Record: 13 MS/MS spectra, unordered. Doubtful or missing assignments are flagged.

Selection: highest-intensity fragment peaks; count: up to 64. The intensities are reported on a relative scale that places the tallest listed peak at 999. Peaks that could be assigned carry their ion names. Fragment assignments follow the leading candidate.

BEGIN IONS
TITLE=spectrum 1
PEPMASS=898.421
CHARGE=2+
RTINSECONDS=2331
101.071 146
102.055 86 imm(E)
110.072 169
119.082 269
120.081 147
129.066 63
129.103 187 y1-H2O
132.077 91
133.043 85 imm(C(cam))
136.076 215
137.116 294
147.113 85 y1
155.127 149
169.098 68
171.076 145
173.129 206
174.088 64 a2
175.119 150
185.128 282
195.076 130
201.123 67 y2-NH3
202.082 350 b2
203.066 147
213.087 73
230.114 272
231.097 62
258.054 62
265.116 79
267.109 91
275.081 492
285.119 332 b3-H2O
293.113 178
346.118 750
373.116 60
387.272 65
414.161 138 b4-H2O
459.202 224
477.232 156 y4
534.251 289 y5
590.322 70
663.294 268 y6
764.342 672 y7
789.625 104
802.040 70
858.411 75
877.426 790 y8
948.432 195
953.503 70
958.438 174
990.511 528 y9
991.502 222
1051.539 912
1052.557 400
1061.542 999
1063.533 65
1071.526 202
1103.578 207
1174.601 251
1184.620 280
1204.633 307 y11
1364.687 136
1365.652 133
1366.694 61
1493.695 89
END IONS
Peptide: NSTEC(cam)TLILTEGD(cam)SAK, 65%; alternatively NSTEC(cam)TLILTE(cam)GDSAK, 5%
Positional isomers that this scan does not fully resolve.

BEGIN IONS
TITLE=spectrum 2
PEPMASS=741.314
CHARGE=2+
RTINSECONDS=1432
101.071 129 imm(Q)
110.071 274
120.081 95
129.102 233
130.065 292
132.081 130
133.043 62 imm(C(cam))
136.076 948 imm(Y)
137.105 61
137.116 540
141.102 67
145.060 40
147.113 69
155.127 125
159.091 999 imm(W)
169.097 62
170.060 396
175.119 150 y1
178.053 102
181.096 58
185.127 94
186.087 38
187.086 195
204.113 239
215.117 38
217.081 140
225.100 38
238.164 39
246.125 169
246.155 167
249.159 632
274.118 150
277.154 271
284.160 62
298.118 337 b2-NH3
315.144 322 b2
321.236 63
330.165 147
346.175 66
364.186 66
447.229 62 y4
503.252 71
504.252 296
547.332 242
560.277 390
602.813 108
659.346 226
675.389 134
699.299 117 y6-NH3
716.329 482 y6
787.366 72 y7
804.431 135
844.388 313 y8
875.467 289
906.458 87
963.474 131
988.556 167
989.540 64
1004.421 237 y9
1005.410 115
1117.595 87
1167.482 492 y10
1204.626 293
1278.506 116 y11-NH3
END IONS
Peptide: WQYC(cam)GAPD(cam)GSQR, 30%

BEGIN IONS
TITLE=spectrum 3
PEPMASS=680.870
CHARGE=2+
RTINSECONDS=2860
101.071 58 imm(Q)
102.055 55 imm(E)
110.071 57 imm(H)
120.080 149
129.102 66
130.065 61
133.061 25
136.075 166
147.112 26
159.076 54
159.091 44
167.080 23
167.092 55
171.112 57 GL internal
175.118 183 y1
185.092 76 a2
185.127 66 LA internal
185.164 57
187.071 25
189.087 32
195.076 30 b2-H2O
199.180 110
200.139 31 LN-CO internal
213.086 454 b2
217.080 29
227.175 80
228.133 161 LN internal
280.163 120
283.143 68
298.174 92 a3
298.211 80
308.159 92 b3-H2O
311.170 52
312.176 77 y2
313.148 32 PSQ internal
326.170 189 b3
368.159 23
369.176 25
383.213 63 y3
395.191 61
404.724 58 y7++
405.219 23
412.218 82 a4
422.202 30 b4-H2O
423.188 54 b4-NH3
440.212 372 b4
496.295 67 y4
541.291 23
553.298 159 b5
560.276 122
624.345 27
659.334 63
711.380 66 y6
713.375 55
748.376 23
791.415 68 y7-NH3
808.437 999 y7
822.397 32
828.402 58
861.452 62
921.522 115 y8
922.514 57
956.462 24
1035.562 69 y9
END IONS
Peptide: (+26)-EGLNLPSQLAHR, 85%

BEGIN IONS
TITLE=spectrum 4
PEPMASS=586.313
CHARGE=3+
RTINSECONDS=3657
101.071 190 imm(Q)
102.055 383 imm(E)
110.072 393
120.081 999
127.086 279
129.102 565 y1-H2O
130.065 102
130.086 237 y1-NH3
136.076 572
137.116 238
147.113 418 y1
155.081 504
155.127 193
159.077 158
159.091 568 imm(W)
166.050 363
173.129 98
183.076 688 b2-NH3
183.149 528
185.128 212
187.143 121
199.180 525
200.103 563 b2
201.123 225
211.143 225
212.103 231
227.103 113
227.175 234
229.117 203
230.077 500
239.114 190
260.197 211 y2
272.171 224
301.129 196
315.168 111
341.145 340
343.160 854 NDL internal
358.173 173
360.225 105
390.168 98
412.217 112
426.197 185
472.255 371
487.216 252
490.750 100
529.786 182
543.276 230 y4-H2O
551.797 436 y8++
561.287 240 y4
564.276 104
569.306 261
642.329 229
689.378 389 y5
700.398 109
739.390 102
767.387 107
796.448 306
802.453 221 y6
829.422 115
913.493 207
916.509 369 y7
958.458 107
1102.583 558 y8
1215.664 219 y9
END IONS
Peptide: AQNDLIWNIKD(cam)ELK, 40%; alternatively AQNDLIWNIKDE(cam)LK, 35%
Positional isomers that this scan does not fully resolve.

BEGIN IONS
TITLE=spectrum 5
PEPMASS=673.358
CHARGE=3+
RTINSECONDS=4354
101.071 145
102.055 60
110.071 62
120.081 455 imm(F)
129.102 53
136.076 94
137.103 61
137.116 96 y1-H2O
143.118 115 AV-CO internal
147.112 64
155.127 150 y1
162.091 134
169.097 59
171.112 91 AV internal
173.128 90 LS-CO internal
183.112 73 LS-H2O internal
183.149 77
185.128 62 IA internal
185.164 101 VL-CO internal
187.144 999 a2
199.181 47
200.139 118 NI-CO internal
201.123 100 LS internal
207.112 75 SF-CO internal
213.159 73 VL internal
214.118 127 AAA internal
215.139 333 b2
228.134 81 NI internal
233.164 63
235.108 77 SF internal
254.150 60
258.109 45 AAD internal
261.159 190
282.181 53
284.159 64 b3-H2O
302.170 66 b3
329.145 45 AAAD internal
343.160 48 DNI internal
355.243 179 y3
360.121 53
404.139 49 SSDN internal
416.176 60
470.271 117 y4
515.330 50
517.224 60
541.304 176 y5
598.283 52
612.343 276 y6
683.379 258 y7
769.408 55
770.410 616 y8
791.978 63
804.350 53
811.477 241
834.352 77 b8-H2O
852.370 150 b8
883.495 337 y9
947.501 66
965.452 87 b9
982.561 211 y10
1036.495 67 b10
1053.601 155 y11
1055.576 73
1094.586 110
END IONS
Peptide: TLSFSSDNIAVLSAAADSIK(+8), 99%

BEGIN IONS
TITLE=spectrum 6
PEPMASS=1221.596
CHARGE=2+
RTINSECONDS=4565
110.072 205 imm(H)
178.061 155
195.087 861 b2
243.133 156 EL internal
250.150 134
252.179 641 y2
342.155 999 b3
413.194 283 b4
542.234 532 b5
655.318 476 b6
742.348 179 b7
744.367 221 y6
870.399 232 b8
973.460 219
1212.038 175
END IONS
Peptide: GHFAELSQLLEMLNDSQYNPK(+8), 99%

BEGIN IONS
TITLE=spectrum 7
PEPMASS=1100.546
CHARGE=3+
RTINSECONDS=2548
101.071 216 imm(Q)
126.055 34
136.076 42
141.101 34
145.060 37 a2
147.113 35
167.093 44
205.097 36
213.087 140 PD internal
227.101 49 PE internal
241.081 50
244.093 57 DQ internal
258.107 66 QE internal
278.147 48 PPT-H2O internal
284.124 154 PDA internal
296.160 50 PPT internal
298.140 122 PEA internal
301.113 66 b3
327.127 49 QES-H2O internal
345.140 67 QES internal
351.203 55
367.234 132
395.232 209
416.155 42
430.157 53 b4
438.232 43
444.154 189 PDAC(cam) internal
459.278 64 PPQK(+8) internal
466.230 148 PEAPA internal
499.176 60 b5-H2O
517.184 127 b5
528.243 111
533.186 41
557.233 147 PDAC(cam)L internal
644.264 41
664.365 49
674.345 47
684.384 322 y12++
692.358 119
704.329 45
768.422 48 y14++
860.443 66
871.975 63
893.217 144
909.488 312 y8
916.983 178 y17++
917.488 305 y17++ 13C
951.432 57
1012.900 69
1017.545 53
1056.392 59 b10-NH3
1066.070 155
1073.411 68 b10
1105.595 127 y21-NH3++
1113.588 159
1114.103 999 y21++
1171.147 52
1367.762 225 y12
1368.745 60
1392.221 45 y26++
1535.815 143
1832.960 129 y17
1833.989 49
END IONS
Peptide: GDQESPDAC(cam)LPPTVPEAPAPPQK(+8)PLNSQSQK(+8), 90%

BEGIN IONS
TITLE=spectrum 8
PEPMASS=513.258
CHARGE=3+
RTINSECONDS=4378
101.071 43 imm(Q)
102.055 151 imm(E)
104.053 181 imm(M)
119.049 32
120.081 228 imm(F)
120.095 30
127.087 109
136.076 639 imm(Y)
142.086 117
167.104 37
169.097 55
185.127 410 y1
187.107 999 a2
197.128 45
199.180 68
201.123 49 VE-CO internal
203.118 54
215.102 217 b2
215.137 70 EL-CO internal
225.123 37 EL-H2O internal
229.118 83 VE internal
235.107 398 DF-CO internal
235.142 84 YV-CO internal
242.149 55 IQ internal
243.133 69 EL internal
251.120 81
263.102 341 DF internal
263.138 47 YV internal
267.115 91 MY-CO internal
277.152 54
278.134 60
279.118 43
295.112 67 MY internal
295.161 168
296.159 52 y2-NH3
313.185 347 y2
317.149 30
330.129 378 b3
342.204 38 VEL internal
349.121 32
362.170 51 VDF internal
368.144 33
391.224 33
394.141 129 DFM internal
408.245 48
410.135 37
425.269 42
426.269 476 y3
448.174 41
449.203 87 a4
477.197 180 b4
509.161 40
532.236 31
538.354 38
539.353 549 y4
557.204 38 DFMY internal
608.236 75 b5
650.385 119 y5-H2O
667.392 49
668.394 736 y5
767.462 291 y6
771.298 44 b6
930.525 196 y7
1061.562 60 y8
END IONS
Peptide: DVDFMYVELIQR(+10), 99%

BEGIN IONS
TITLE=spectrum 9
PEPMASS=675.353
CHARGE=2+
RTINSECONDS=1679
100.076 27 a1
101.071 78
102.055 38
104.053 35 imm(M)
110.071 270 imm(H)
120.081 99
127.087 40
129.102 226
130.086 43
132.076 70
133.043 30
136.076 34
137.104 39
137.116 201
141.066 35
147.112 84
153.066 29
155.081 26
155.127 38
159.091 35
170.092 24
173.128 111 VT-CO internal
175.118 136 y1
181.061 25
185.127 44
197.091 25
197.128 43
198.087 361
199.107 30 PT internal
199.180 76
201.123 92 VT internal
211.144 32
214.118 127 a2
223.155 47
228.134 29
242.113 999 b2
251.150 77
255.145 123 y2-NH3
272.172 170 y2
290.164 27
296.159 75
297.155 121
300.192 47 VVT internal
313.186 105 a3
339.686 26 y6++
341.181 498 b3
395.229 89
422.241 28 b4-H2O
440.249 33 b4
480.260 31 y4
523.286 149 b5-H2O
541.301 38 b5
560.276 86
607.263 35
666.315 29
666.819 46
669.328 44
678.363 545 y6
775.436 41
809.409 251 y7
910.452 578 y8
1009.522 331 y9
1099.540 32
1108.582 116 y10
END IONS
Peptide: (+26)-TNVVTMPTAHPR, 85%

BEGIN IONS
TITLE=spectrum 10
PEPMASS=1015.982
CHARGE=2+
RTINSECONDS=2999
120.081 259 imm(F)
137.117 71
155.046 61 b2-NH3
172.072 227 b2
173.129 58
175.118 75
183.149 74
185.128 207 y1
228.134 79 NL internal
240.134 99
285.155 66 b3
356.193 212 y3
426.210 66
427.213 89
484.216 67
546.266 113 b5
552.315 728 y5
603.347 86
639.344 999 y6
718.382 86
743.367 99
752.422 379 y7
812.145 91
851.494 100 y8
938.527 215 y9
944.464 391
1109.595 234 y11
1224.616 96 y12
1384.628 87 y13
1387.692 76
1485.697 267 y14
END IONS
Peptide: GNLNFTC(cam)DGNSVISPVGNR(+10), 99%

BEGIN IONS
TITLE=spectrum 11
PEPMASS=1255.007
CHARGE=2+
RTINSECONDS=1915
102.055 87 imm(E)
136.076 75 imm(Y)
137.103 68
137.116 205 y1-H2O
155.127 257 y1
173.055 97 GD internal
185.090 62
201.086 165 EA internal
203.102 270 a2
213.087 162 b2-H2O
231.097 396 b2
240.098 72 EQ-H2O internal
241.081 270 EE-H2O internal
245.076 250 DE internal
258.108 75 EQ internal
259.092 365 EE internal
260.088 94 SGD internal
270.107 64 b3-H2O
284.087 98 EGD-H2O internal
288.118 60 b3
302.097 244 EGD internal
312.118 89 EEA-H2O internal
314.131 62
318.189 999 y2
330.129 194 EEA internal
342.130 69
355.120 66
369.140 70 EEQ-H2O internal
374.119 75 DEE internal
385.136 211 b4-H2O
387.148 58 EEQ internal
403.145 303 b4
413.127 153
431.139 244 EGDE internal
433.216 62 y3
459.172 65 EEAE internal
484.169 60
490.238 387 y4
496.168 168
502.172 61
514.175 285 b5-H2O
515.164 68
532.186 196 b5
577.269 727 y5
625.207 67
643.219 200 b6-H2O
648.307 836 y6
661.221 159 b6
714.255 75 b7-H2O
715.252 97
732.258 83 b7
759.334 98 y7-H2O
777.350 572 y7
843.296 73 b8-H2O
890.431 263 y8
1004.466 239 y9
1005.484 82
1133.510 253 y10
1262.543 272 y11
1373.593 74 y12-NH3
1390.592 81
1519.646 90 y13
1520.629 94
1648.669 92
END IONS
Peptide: TEGDEEAEEEQEENLEASGDYK(+8), 99%

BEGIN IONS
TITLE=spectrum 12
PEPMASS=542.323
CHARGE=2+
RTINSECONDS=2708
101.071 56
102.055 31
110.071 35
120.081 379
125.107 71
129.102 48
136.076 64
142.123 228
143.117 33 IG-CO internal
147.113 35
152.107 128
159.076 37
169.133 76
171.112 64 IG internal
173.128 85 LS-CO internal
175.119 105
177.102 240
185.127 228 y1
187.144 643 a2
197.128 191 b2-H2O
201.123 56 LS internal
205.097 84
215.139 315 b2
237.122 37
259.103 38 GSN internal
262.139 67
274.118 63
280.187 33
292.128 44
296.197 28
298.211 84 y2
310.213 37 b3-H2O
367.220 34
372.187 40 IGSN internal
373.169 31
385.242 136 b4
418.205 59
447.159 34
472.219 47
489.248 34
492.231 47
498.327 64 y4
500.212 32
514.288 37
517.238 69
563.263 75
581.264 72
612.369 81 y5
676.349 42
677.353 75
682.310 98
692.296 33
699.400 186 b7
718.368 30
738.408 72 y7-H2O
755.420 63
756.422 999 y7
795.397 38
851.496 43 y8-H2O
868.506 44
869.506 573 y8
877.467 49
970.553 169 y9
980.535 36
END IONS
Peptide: LTIGSNLSIR(+10), 99%

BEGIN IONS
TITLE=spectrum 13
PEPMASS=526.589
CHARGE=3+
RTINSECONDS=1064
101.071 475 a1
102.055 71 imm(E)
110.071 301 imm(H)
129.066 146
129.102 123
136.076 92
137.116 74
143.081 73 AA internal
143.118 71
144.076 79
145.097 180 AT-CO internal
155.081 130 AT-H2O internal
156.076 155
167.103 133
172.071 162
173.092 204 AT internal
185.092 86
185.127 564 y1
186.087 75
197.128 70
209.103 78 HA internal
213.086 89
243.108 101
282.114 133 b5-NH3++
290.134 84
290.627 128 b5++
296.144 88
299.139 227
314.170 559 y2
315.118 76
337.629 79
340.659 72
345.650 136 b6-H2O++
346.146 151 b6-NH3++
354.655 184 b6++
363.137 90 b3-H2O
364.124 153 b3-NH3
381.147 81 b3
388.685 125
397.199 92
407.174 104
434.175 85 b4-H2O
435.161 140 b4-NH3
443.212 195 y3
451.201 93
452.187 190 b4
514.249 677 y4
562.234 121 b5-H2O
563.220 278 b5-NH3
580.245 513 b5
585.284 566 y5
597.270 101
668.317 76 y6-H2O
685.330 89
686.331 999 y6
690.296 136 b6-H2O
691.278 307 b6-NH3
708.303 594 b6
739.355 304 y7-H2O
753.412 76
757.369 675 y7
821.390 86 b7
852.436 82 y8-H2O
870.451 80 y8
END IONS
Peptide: QDHAQQLATAAEER(+10), 99%

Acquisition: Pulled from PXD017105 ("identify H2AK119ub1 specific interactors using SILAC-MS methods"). The sample is from Homo sapiens. Sample conditions: strain: HEK293T; material: nuclear extract pull-down; extract: mononucleosome pull-down, in-gel digest; bait: H2AK119ub1 mononucleosome and unmodified H2A mononucleosome mixed. The digesting enzyme was trypsin. Measured on Q Exactive (HCD).